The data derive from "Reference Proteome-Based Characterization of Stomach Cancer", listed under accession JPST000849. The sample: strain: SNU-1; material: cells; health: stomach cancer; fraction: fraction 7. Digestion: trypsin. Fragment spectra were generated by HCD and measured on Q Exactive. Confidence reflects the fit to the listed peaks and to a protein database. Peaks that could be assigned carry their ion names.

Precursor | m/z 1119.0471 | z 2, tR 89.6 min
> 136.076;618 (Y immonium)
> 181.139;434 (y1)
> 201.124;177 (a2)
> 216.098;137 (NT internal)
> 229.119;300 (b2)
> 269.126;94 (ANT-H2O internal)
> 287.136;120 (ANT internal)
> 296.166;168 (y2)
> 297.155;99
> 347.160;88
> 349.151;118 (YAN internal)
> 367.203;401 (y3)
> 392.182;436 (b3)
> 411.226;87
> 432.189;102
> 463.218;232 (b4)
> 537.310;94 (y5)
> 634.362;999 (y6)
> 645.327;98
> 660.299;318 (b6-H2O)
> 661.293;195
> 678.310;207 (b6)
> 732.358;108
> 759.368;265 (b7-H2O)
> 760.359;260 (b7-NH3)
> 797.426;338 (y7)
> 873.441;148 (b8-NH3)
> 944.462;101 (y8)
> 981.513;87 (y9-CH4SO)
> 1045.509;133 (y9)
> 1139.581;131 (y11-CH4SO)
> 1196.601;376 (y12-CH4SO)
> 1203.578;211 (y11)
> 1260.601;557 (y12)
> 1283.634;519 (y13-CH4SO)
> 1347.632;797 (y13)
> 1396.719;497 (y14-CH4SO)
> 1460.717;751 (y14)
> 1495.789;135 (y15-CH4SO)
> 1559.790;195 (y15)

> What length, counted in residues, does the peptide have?
Residues: 21.

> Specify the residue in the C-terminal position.
R, that is, arginine.

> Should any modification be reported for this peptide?
Yes, namely oxidation on M14 and a heavy SILAC label on R21.

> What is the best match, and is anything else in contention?
* DLYANTVLSGGTTM(+15.99)YPGIADR(+6.02) - secure